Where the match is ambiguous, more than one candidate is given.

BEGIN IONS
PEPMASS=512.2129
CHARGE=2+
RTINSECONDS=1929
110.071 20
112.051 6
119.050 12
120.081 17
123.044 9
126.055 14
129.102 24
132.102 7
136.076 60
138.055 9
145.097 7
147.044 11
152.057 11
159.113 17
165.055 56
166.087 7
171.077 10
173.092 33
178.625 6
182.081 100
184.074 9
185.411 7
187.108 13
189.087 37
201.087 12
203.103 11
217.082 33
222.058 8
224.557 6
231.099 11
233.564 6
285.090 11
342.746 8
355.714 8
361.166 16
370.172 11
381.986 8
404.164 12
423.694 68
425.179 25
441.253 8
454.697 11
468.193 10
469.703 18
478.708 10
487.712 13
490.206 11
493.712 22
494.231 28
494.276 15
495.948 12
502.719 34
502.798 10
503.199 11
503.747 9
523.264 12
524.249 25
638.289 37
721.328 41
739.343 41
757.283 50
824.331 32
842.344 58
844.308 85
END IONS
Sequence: SEAHVNTCY - confident
Elemental formula: C42H62N12O16S | Monoisotopic mass: 1022.4127 Da | Mass error: -1.5 ppm | Explained intensity: 44% | Bond coverage: 6 of 8 | Organism: Homo sapiens | Precursor neutral mass: 1022.411 Da
Peaks accounted for: [(182.081, "y_1"), (285.090, "y_2"), (217.082, "b_2"), (425.179, "b_4"), (524.249, "b_5"), (638.289, "b_6"), (739.343, "b_7"), (370.172, "b_7^2+"), (842.344, "b_8"), (721.328, "b_7-H2O"), (361.166, "b_7-H2O^2+"), (824.331, "b_8-H2O"), (189.087, "a_2"), (173.092, "internal EA-CO"), (201.087, "internal EA"), (110.071, "Imm-H"), (136.076, "Imm-Y")]

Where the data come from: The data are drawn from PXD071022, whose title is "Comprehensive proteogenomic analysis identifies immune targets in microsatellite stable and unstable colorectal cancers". Taxon: Homo sapiens. Digestion enzyme: none used. Tandem mass spectra were obtained on Orbitrap Ascend.